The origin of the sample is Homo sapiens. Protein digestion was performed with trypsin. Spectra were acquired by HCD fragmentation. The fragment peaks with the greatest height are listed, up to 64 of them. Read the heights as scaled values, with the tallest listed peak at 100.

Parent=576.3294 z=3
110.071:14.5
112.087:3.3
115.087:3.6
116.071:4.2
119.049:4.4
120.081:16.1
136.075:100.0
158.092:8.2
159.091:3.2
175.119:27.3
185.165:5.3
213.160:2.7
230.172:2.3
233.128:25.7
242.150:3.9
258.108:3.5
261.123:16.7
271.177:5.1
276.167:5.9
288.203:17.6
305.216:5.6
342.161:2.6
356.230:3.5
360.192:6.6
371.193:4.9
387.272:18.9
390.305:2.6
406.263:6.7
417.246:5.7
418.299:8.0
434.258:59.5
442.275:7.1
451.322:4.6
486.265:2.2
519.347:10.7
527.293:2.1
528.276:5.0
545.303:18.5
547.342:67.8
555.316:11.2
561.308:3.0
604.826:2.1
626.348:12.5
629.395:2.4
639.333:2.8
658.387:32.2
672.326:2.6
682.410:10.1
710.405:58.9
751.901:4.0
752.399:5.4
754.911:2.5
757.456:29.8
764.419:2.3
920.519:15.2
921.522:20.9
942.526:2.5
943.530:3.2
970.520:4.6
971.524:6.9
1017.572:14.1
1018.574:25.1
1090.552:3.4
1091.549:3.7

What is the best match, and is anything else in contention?
  [TMTpro]-EIYPYVIQELR (0.99)

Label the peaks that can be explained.
136.075 is Imm-Y; 547.342 is b2; 434.258 is b1; 710.405 is b3; 658.387 is y5; 757.456 is y6; 175.119 is y1; 233.128 is YP-28 internal; 545.303 is y4; 288.203 is y2; 261.123 is YP internal; 920.519 is y7; 1017.572 is y8; 519.347 is a2; 682.410 is a3; 158.092 is y1-17; 406.263 is a1; 360.192 is PYV internal; 417.246 is y3; 305.216 is cleaved tag; 185.165 is VI-28 internal; 271.177 is y2-17; 528.276 is y4-17; 371.193 is IQE internal; 970.520 is b5; 242.150 is IQ internal; 258.108 is QE internal; 112.087 is Imm-R-17; 213.160 is VI internal; 942.526 is a5; 527.293 is y4-18

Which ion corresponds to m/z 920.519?
m/z 920.519 represents y7, namely the last 7 residues (YVIQELR), charge 1+.

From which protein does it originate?
Cytochrome c oxidase subunit 5A, mitochondrial (COX5A, P20674), residues 121 to 131.

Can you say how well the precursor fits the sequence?
A theoretical m/z of 576.3281 puts the error at +2.2 ppm.

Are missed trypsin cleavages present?
No site was missed.